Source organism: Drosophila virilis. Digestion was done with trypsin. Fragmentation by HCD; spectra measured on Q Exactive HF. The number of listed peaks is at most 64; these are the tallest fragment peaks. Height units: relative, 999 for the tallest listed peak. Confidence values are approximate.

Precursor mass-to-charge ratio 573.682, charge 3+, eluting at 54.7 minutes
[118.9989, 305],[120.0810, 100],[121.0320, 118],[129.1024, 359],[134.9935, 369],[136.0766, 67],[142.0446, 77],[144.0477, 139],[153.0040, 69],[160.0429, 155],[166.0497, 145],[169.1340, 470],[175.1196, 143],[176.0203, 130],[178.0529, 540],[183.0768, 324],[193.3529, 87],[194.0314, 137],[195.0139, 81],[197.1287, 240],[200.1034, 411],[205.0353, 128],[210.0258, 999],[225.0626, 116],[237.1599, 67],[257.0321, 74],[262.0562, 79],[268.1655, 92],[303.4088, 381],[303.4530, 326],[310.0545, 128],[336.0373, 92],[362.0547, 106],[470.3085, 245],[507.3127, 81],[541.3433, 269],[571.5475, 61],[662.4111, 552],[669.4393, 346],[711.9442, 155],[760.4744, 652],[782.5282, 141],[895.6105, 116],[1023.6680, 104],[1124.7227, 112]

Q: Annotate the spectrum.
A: 175.1196 = y1 +R, 470.3085 = y4 +PVV, 541.3433 = y5 +A, 669.4393 = y6 +K, 782.5282 = y7 +L, 895.6105 = y8 +L, 1023.6680 = y9 +Q, 1124.7227 = y10 +T, 662.4111 = y12^2+ +AQ, 711.9442 = y13^2+ +V, 760.4744 = y14^2+ +P, 507.3127 = y14^3+, 200.1034 = b2 +AQ, 183.0768 = b2-NH3, 268.1655 = int(PVA)

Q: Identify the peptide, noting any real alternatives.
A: AQPVAQTQLLKAPVVR (confidence 0.99)